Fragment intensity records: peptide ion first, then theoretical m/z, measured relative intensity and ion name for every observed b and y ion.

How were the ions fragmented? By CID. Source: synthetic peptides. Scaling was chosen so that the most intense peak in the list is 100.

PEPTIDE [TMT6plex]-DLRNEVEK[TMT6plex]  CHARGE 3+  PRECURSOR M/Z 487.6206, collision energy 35
307.695   6 "b(3)^2",
345.197   40 "b(1)",
364.716   4 "b(4)^2",
376.276   10 "y(1)",
429.238   16 "b(5)^2",
458.281   2 "b(2)",
478.772   3 "b(6)^2",
505.318   15 "y(2)",
543.293   6 "b(7)^2",
558.832   100 "y(7)^2",
604.387   12 "y(3)",
733.429   2 "y(4)",
847.472   3 "y(5)"

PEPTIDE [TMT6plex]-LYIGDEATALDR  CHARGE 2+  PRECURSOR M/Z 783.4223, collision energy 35
290.146   2 "y(2)",
343.254   42 "b(1)",
403.230   2 "y(3)",
474.267   5 "y(4)",
506.318   62 "b(2)",
575.315   6 "y(5)",
619.402   42 "b(3)",
646.352   37 "y(6)",
676.423   14 "b(4)",
775.394   35 "y(7)",
791.450   100 "b(5)",
890.421   9 "y(8)",
920.493   37 "b(6)",
947.443   66 "y(9)",
991.530   17 "b(7)",
1060.527   45 "y(10)",
1092.578   12 "b(8)",
1163.615   15 "b(9)",
1223.590   66 "y(11)",
1276.699   8 "b(10)",
1391.726   54 "b(11)"

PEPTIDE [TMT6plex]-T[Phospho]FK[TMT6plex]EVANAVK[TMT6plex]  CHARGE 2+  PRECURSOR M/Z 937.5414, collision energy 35
376.276   28 "y(1)",
411.184   7 "b(1)",
475.344   11 "y(2)",
546.381   8 "y(3)",
658.919   5 "y(8)^2",
660.424   16 "y(4)",
700.373   7 "b(8)^2",
731.461   21 "y(5)",
732.453   100 "y(9)^2",
749.907   5 "b(9)^2",
830.530   23 "y(6)",
915.510   13 "b(3)",
959.572   16 "y(7)",
1044.553   9 "b(4)",
1143.622   9 "b(5)",
1214.659   5 "b(6)",
1316.830   12 "y(8)",
1328.702   4 "b(7)",
1399.739   6 "b(8)",
1463.899   25 "y(9)",
1498.807   18 "b(9)"

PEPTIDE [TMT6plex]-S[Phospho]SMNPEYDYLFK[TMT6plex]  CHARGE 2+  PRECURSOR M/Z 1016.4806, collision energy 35
376.276   17 "y(1)",
397.169   6 "b(1)",
484.201   1 "b(2)",
523.344   19 "y(2)",
603.816   4 "y(7)^2",
615.241   6 "b(3)",
636.428   9 "y(3)",
729.284   50 "b(4)",
774.884   1 "y(10)^2",
799.492   80 "y(4)",
826.337   15 "b(5)",
914.518   18 "y(5)",
955.379   11 "b(6)",
1077.582   24 "y(6)",
1118.443   8 "b(7)",
1206.624   4 "y(7)",
1233.470   31 "b(8)",
1303.677   100 "y(8)",
1396.533   4 "b(9)",
1417.720   17 "y(9)",
1509.617   7 "b(10)",
1548.761   5 "y(10)",
1635.793   15 "y(11)",
1656.685   6 "b(11)"

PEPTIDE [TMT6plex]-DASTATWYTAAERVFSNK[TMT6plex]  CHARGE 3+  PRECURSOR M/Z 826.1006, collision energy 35
345.197   30 "b(1)",
376.276   39 "y(1)",
416.234   9 "b(2)",
490.319   26 "y(2)",
503.266   9 "b(3)",
577.351   22 "y(3)",
590.338   13 "y(8)^2",
604.314   30 "b(4)",
675.351   17 "b(5)",
676.380   22 "y(10)^2",
724.419   30 "y(4)",
757.912   48 "y(11)^2",
776.399   100 "b(6)",
850.952   9 "y(12)^2",
876.941   13 "b(14)^2",
901.475   26 "y(13)^2",
936.994   43 "y(14)^2",
950.476   13 "b(15)^2",
962.478   13 "b(7)",
979.589   9 "y(6)",
987.518   22 "y(15)^2",
993.992   4 "b(16)^2",
1031.034   35 "y(16)^2",
1051.013   57 "b(17)^2",
1066.552   96 "y(17)^2",
1108.631   9 "y(7)",
1125.541   48 "b(8)",
1179.668   9 "y(8)",
1297.626   4 "b(10)",
1497.706   13 "b(12)"

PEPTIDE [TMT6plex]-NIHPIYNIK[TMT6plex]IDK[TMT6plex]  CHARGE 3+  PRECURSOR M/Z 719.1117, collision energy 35
344.213   15 "b(1)",
376.276   40 "y(1)",
402.750   3 "b(5)^2",
457.297   19 "b(2)",
481.326   8 "y(4)^2",
484.282   3 "b(6)^2",
491.303   11 "y(2)",
537.868   4 "y(5)^2",
541.303   7 "b(7)^2",
594.356   49 "b(3)",
594.889   14 "y(6)^2",
597.845   3 "b(8)^2",
604.387   15 "y(3)",
676.421   19 "y(7)^2",
691.409   9 "b(4)",
732.963   3 "y(8)^2",
776.474   20 "b(9)^2",
781.490   100 "y(9)^2",
804.493   6 "b(5)",
833.016   7 "b(10)^2",
850.019   21 "y(10)^2",
890.530   58 "b(11)^2",
906.561   15 "y(11)^2",
961.645   9 "y(4)",
967.556   4 "b(6)",
1074.729   1 "y(5)",
1081.599   2 "b(7)",
1188.772   2 "y(6)",
1194.683   3 "b(8)",
1351.835   1 "y(7)",
1561.972   2 "y(9)"

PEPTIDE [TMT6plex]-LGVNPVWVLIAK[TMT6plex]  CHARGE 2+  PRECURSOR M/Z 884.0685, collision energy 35
343.254   22 "b(1)",
376.276   80 "y(1)",
400.276   30 "b(2)",
447.313   48 "y(2)",
479.818   1 "y(6)^2",
499.344   40 "b(3)",
529.352   1 "y(7)^2",
560.397   30 "y(3)",
577.879   4 "y(8)^2",
613.387   100 "b(4)",
673.481   70 "y(4)",
684.434   2 "y(10)^2",
710.440   18 "b(5)",
712.945   3 "y(11)^2",
772.549   46 "y(5)",
809.508   60 "b(6)",
958.629   52 "y(6)",
995.588   43 "b(7)",
1057.697   10 "y(7)",
1094.656   51 "b(8)",
1154.750   94 "y(8)",
1207.740   34 "b(9)",
1268.793   44 "y(9)",
1320.824   46 "b(10)",
1367.861   9 "y(10)",
1391.861   30 "b(11)",
1424.883   24 "y(11)"

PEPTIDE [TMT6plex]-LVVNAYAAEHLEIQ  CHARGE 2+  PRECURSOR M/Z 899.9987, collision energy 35
343.254   3 "b(1)",
442.323   2 "b(2)",
502.287   1 "y(4)",
541.391   3 "b(3)",
629.807   1 "y(11)^2",
639.346   3 "y(5)",
649.359   30 "b(10)^2",
655.434   2 "b(4)",
679.341   1 "y(12)^2",
705.901   23 "b(11)^2",
726.471   5 "b(5)",
768.389   2 "y(6)",
770.422   100 "b(12)^2",
826.964   76 "b(13)^2",
839.426   3 "y(7)",
889.534   3 "b(6)",
960.572   5 "b(7)",
1031.609   5 "b(8)",
1160.651   13 "b(9)",
1258.606   1 "y(11)",
1297.710   2 "b(10)",
1456.743   1 "y(13)"

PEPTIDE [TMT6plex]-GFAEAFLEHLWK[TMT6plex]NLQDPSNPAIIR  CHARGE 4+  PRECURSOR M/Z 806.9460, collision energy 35
434.260   2 "b(2)",
505.297   1 "b(3)",
569.377   5 "y(5)",
616.319   32 "b(9)^2",
630.022   19 "b(12)^3",
634.340   5 "b(4)",
668.037   15 "b(13)^3",
672.861   17 "b(10)^2",
683.420   2 "y(6)",
705.377   21 "b(5)",
711.071   15 "y(16)^3",
748.417   31 "b(15)^3",
754.085   4 "y(17)^3",
765.901   6 "b(11)^2",
770.452   4 "y(7)",
786.760   100 "b(16)^3",
791.780   5 "y(18)^3",
840.802   1 "y(19)^3",
847.991   7 "y(13)^2",
852.445   9 "b(6)",
864.481   5 "y(20)^3",
867.505   51 "y(8)",
886.136   4 "b(19)^3",
918.487   1 "b(20)^3",
941.031   45 "y(14)^2",
942.166   7 "b(21)^3",
944.530   2 "b(12)^2",
965.529   6 "b(7)",
979.860   3 "b(22)^3",
980.197   2 "y(23)^3",
982.532   10 "y(9)",
997.573   21 "y(15)^2",
1001.551   2 "b(13)^2",
1017.555   2 "b(23)^3",
1058.093   3 "b(14)^2",
1066.102   12 "y(16)^2",
1094.572   19 "b(8)",
1110.590   7 "y(10)",
1122.123   3 "b(15)^2",
1130.624   8 "y(17)^2",
1179.636   7 "b(16)^2",
1223.674   2 "y(11)",
1337.717   3 "y(12)"

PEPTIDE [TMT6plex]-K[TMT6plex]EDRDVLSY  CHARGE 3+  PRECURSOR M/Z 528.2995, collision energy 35
182.081   24 "y(1)",
269.113   36 "y(2)",
294.218   8 "b(1)^2",
358.739   36 "b(2)^2",
416.252   100 "b(3)^2",
494.303   8 "b(4)^2",
551.816   36 "b(5)^2",
601.351   24 "b(6)^2",
657.893   48 "b(7)^2",
701.409   36 "b(8)^2",
716.471   8 "b(2)",
752.394   36 "y(6)",
831.498   8 "b(3)",
867.421   12 "y(7)"

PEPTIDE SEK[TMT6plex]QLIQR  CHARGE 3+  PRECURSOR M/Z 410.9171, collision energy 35
175.119   12 "y(1)",
217.082   27 "b(2)",
265.176   2 "y(4)^2",
287.674   35 "b(3)^2",
303.178   29 "y(2)",
329.206   14 "y(5)^2",
351.703   49 "b(4)^2",
416.262   71 "y(3)",
464.787   14 "b(6)^2",
507.835   100 "y(6)^2",
529.346   57 "y(4)",
574.340   20 "b(3)",
657.404   14 "y(5)",
702.398   4 "b(4)"